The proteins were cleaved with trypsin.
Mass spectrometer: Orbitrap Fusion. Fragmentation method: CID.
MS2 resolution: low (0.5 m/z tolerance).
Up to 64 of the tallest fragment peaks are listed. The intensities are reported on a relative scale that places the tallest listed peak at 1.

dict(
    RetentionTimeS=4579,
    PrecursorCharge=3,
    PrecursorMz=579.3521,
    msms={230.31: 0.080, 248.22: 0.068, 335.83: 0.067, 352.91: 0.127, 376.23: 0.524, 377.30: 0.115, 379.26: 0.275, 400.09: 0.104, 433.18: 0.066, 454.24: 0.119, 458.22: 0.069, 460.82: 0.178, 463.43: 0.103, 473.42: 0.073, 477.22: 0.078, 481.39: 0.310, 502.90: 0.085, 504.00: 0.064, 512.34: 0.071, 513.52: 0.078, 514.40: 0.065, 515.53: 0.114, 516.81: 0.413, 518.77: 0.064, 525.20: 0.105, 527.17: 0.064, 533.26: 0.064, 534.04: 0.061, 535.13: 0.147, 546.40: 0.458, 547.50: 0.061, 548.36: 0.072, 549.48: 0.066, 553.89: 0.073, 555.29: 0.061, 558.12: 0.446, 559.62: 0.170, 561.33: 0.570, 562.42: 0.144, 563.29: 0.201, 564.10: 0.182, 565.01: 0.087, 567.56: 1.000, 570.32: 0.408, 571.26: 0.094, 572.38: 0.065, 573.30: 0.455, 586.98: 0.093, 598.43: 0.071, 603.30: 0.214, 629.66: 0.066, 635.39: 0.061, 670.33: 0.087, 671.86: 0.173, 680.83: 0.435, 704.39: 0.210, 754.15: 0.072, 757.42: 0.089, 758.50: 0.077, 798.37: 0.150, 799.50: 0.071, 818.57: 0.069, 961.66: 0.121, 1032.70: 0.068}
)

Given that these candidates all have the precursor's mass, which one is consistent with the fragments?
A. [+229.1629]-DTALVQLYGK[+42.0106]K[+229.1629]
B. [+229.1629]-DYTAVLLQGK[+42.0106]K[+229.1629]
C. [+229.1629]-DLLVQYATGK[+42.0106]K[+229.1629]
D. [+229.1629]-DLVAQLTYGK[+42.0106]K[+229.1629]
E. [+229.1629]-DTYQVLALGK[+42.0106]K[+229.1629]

C, namely [+229.1629]-DLLVQYATGK[+42.0106]K[+229.1629].

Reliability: near certain
Ions assigned: 352.91 (y4++), 376.23 (y1), 377.30 (y1 isotope), 379.26 (y5-H2O++), 400.09 (b5++), 458.22 (b2), 460.82 (y6-H2O++), 481.39 (b6++), 516.81 (b7++), 546.40 (y2), 547.50 (y2 isotope), 567.56 (b8++), 573.30 (p-H2O+++), 586.98 (b9-H2O++), 603.30 (y3), 670.33 (b4), 671.86 (b10-H2O++), 680.83 (b10++), 704.39 (y4), 757.42 (y5-H2O), 798.37 (b5), 799.50 (b5 isotope), 961.66 (b6), 1032.70 (b7)